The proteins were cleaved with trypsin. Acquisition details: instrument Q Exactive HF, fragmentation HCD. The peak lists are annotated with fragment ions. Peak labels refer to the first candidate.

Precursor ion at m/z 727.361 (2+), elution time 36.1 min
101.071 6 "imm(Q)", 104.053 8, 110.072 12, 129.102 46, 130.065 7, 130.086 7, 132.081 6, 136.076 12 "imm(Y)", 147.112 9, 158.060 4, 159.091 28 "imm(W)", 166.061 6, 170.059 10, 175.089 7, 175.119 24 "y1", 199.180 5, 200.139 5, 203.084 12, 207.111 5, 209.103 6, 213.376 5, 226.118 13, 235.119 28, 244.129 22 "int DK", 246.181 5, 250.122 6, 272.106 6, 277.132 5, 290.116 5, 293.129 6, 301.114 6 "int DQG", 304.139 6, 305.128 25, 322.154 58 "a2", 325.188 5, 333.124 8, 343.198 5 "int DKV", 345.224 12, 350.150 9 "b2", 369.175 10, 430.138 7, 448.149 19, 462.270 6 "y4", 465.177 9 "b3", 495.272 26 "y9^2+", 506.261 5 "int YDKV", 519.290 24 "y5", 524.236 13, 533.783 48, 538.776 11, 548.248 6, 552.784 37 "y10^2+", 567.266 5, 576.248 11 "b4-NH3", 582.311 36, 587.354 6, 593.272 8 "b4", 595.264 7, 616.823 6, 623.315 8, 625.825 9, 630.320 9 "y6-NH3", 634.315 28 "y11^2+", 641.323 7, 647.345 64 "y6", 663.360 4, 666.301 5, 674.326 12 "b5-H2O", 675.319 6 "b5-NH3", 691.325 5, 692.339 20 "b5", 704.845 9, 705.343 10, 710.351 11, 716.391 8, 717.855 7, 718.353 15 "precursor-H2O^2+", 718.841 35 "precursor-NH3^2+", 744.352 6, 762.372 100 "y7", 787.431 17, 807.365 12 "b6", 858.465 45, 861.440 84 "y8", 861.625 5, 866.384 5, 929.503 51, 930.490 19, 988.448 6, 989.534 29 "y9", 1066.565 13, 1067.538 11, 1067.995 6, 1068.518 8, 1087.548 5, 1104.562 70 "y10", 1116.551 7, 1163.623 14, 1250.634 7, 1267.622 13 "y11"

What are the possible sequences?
{"WYDKVDQGSLSR": "high, 90%"}

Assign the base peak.
The signal at m/z 762.372 is annotated y7: the last 7 residues (DQGSLSR), charge 1+.

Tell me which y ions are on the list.
y1, y4, y5, y6, y7, y8, y9, y10 and y11.

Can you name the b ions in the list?
b2, b3, b4, b5 and b6.

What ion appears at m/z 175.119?
For m/z 175.119, the assignment is y1: the last residue (R), charge 1+.